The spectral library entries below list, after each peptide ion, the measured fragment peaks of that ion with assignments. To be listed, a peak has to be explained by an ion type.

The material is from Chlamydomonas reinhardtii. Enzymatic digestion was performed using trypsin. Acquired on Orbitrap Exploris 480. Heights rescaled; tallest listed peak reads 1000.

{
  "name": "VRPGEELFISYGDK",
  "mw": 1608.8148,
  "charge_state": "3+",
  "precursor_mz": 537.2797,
  "mzs": [239.15,256.18,262.14,319.16,482.22,539.29,569.26,640.35,668.34,682.34,753.42,781.42,829.41],
  "intensities": [148,133,152,280,263,299,769,247,1000,516,252,558,376],
  "assignment": ["b2-NH3","b2","y2","y3","y4","b5","y5","a6","b6","y6","a7","b7","y7"]
}
Confidence: near certain, 99%

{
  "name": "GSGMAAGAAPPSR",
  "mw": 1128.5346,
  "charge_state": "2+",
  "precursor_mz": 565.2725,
  "mzs": [158.09,175.12,184.07,189.07,200.10,202.08,260.11,359.20,376.17,386.15,404.16,439.23,456.26,457.19,475.20,514.21,527.29,585.24,598.33,603.26,655.35,656.28,726.39,797.43,985.49],
  "intensities": [56,298,185,40,37,60,57,38,36,67,66,150,548,93,35,33,258,57,218,32,1000,53,782,589,41],
  "assignment": ["y1-NH3","y1","b3-H2O","internal GM","internal AAG","b3","internal GMA","y3","a5","b5-H2O","b5","y4-NH3","y4","b6-H2O","b6","b7-H2O","y5","b8-H2O","y6","b8","y7","b9-H2O","y8","y9","y11"]
}
Confidence: near certain, 99%

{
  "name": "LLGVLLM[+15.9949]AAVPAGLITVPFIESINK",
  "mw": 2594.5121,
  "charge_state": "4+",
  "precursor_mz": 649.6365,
  "mzs": [199.18,217.13,226.12,227.18,228.14,245.13,261.16,284.20,339.20,358.21,383.27,452.29,461.27,474.26,487.25,496.35,574.29,703.40,827.51,850.47,898.54,947.52,997.62,1147.64,1260.73],
  "intensities": [277,140,246,154,78,112,186,105,264,94,103,127,223,426,99,155,124,141,128,105,251,1000,170,180,122],
  "assignment": ["a2","internal PF-CO","internal PAG","b2","internal IN","internal PF","y2","b3","internal AAVP","internal PFI","b4","internal PAGLI","y4","y8^2+","internal PFIE","b5","internal PFIES","y6","b8","y7","b9","y8","b10","y10","y11"]
}
Confidence: near certain, 99%

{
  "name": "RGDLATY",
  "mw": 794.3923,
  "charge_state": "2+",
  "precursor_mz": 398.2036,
  "mzs": [136.08,182.08,265.12,283.13,307.67,312.13,329.16,336.16,389.20,414.25,425.21,442.24,485.28,496.25,513.28,586.33,596.32,614.33],
  "intensities": [615,770,77,252,32,59,389,61,273,42,35,536,432,40,1000,410,277,472],
  "assignment": ["Y immonium","y1","y2-H2O","y2","b6^2+","b3-NH3","b3","y3-H2O","parent-H2O^2+","a4","b4-NH3","b4","a5","b5-NH3","b5","a6","b6-H2O","b6"]
}
Confidence: near certain, 98%